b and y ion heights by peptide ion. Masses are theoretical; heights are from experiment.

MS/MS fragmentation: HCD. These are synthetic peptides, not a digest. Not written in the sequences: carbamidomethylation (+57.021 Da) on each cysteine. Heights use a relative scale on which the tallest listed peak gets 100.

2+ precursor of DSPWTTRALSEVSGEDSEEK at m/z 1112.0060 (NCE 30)
147.113  12 <y1>
276.155  27 <y2>
405.198  7 <y3>
492.230  37 <y4>
607.257  15 <y5>
622.799  2 <b11^2>
736.300  3 <y6>
793.321  13 <y7>
818.887  3 <y15^2>
844.395  8 <b7>
880.353  31 <y8>
915.432  4 <b8>
979.421  10 <y9>
1010.977  32 <y18^2>
1028.516  13 <b9>
1054.493  100 <y19^2>
1108.464  4 <y10>
1115.548  5 <b10>
1195.496  8 <y11>
1244.591  12 <b11>
1343.659  15 <b12>

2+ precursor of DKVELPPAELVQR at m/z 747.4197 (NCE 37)
175.119  9 <y1>
244.129  17 <b2>
303.178  2 <y2>
343.198  15 <b3>
402.246  2 <y3>
406.735  3 <y7^2>
455.261  7 <y8^2>
472.240  10 <b4>
515.330  8 <y4>
585.324  6 <b5>
644.373  1 <y5>
715.410  3 <y6>
812.462  16 <y7>
909.515  100 <y8>
1022.599  13 <y9>
1151.642  16 <y10>
1250.710  7 <y11>

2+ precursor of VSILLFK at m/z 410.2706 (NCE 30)
147.113  11 <y1>
187.108  18 <b2>
294.181  43 <y2>
300.192  2 <b3>
317.220  2 <y5^2>
407.265  28 <y3>
520.349  33 <y4>
633.433  40 <y5>
720.465  100 <y6>

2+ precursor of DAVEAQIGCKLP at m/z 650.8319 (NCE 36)
116.071  100 <y1>
187.071  65 <b2>
229.155  9 <y2>
286.140  37 <b3>
357.250  3 <y3>
415.182  22 <b4>
486.219  20 <b5>
517.280  2 <y4>
574.302  3 <y5>
614.278  21 <b6>
687.386  2 <y6>
727.362  14 <b7>
784.384  5 <b8>
815.444  2 <y7>
886.482  6 <y8>
944.414  3 <b9>
1015.524  5 <y9>
1185.593  8 <b11>

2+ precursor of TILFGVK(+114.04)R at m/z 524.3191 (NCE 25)
175.119  3 <y1>
215.139  67 <b2>
328.223  30 <b3>
360.711  5 <y5^2>
417.257  56 <y2>
473.795  3 <y7^2>
475.292  5 <b4>
516.325  6 <y3>
532.313  1 <b5>
573.347  56 <y4>
720.415  72 <y5>
833.499  100 <y6>
873.519  1 <b7>

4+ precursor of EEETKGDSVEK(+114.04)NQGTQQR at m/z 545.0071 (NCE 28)
175.119  10 <y1>
216.122  4 <y3^2>
259.092  8 <b2>
266.646  6 <y4^2>
295.156  3 <y5^2>
303.178  24 <y2>
359.186  6 <y6^2>
416.207  6 <y7^2>
431.236  55 <y3>
434.557  3 <y10^3>
532.284  46 <y4>
537.276  40 <y8^2>
563.615  8 <y14^3>
589.305  100 <y5>
597.298  22 <y15^3>
601.797  74 <y9^2>
617.278  4 <b5>
640.312  28 <y16^3>
651.331  12 <y10^2>
673.807  3 <b11^2>
683.326  8 <y17^3>
694.847  9 <y11^2>
717.364  19 <y6>
730.829  6 <b12^2>
780.872  8 <y13^2>
831.407  20 <y7>
876.358  3 <b8>
1104.469  2 <b10>

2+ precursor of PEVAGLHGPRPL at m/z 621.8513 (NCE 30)
132.102  3 <y1>
227.103  97 <b2>
229.155  10 <y2>
326.171  52 <b3>
338.698  9 <y6^2>
397.208  24 <b4>
423.751  9 <y8^2>
454.230  6 <b5>
459.269  19 <y9^2>
482.309  19 <y4>
507.778  17 <b10^2>
508.804  67 <y10^2>
539.330  98 <y5>
567.314  19 <b6>
573.325  32 <y11^2>
676.389  100 <y6>
704.373  38 <b7>
761.394  13 <b8>
789.473  19 <y7>
846.494  78 <y8>
917.532  90 <y9>
1014.548  11 <b10>
1016.600  62 <y10>
1145.643  16 <y11>

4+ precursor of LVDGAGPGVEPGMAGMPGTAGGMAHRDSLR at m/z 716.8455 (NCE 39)
175.119  31 <y1>
213.160  5 <b2>
288.203  4 <y2>
367.186  2 <y10^3>
375.235  30 <y3>
385.208  2 <b4>
456.245  4 <b5>
475.905  4 <y14^3>
490.262  6 <y4>
493.253  2 <y8^2>
513.267  3 <b6>
521.764  2 <y9^2>
550.275  14 <y10^2>
585.793  9 <y11^2>
636.317  10 <y12^2>
664.828  20 <y13^2>
667.341  7 <b8>
713.354  100 <y14^2>
752.354  2 <y23^3>
766.409  9 <b9>
778.875  3 <y15^2>
783.422  2 <y6>
792.373  2 <b26^3>
807.385  24 <y16^2>
842.904  17 <y17^2>
895.452  7 <b10>
908.424  6 <y18^2>
936.935  10 <y19^2>
985.461  12 <y20^2>
1049.526  9 <b12>
1099.542  2 <y10>
1170.580  2 <y11>
1240.583  2 <y26^2>
1251.604  3 <b14>

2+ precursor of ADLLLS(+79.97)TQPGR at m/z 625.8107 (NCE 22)
175.119  3 <y1>
187.071  3 <b2>
232.140  7 <y2>
300.155  82 <b3>
329.193  100 <y3>
413.239  61 <b4>
419.695  4 <y7^2>
457.252  23 <y4>
476.237  23 <y8^2>
526.324  41 <b5>
532.779  30 <y9^2>
558.299  20 <y5>
725.298  88 <y6>
838.382  75 <y7>
922.428  24 <b8>
951.466  26 <y8>

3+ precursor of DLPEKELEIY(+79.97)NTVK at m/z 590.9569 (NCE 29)
147.113  6 <y1>
229.118  13 <b2>
246.181  1 <y2>
409.196  5 <y6^2>
461.272  2 <y4>
658.828  13 <y10^2>
704.302  8 <y5>
723.350  6 <y11^2>
771.876  100 <y12^2>
817.386  7 <y6>
1059.512  6 <y8>
1188.555  3 <y9>

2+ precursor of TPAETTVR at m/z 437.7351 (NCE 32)
175.119  10 <y1>
199.108  15 <b2>
270.145  6 <b3>
274.187  2 <y2>
375.235  5 <y3>
387.211  58 <y7^2>
476.283  28 <y4>
605.325  45 <y5>
676.362  100 <y6>
773.415  17 <y7>

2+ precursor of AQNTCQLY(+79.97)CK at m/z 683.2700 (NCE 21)
200.103  65 <b2>
307.143  33 <y2>
314.146  15 <b3>
415.194  13 <b4>
550.173  62 <y3>
575.224  11 <b5>
583.722  55 <y8^2>
816.367  15 <b7>
951.346  28 <y6>
1052.394  37 <y7>
1059.396  11 <b8>
1166.437  100 <y8>

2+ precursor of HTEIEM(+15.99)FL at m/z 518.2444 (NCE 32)
132.102  40 <y1>
239.114  50 <b2>
279.170  42 <y2>
305.645  8 <b5^2>
368.156  70 <b3>
379.163  26 <b6^2>
426.206  2 <y3>
481.241  48 <b4>
610.283  100 <b5>
757.319  95 <b6>
904.387  20 <b7>